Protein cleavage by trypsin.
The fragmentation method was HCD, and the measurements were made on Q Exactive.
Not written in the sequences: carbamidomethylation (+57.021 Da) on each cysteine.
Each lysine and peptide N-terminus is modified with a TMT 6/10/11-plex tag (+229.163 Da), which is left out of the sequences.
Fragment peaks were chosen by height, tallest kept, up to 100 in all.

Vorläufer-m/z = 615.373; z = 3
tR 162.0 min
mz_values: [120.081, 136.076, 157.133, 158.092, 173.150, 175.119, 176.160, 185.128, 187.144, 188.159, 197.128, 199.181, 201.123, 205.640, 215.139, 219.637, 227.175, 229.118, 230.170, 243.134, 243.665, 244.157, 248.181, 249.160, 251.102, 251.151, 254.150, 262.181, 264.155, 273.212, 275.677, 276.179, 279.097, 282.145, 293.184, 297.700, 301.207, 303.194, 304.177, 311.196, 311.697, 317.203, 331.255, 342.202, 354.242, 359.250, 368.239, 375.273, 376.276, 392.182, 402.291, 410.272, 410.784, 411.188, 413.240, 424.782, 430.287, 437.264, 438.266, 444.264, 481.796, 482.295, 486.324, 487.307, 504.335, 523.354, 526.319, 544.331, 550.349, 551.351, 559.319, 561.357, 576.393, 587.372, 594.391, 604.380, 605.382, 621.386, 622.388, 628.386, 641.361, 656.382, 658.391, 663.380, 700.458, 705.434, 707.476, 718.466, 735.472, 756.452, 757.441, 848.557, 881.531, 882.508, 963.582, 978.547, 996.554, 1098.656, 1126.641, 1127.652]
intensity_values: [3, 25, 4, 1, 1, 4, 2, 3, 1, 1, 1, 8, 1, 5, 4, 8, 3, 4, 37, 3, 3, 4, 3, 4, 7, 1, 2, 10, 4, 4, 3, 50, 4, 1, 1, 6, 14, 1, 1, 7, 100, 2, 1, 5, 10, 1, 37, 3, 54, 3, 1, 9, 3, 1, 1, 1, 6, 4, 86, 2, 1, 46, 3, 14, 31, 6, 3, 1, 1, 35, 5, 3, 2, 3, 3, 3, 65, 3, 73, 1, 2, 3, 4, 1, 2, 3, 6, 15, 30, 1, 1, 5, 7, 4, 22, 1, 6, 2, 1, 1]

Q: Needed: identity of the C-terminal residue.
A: Lysine, i.e. K.

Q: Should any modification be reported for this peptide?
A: No, none.

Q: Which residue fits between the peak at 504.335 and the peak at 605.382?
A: The separation is 101.047, consistent with threonine (T) at residue mass 101.048.

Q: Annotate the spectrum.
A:
- 376.276: y1 +K
- 504.335: y2 +Q
- 605.382: y3 +T
- 303.194: y3^2
- 718.466: y4 +L
- 881.531: y5 +Y
- 996.554: y6 +D
- 301.207: b1 +A
- 438.266: b2 +H
- 219.637: b2^2
- 551.351: b3 +L
- 276.179: b3^2
- 622.388: b4 +A
- 311.697: b4^2
- 735.472: b5 +L
- 368.239: b5^2
- 848.557: b6 +I
- 424.782: b6^2
- 963.582: b7 +D
- 482.295: b7^2
- 1126.641: b8 +Y
- 359.250: y1-NH3
- 486.324: y2-H2O
- 487.307: y2-NH3
- 244.157: y2-NH3^2
- 587.372: y3-H2O
- 700.458: y4-H2O
- 978.547: y6-H2O
- 604.380: b4-H2O
- 273.212: a1
- 410.272: a2
- 523.354: a3
- 594.391: a4
- 707.476: a5
- 1098.656: a8
- 157.133: internal-LA-CO
- 185.128: internal-LA
- 187.144: internal-LT-CO
- 197.128: internal-LT-H2O
- 199.181: internal-LI-CO
- 201.123: internal-ID-CO
- 215.139: internal-LT
- 227.175: internal-LI
- 229.118: internal-ID
- 251.102: internal-DY-CO
- 251.151: internal-HL
- 279.097: internal-DY
- 342.202: internal-LID
- 392.182: internal-IDY
- 413.240: internal-ALID
- 136.076: immonium Y
- 230.170: intact tag
- 1127.652: b8 iso1

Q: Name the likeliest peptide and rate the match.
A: AHLALIDYLTQK (almost certain, 99%)

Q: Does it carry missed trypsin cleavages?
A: There are none.

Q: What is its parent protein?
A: Vam6/Vps39-like protein (VPS39, Q96JC1), residues 412 to 423.

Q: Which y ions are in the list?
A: y1, y2, y3, y4, y5 and y6.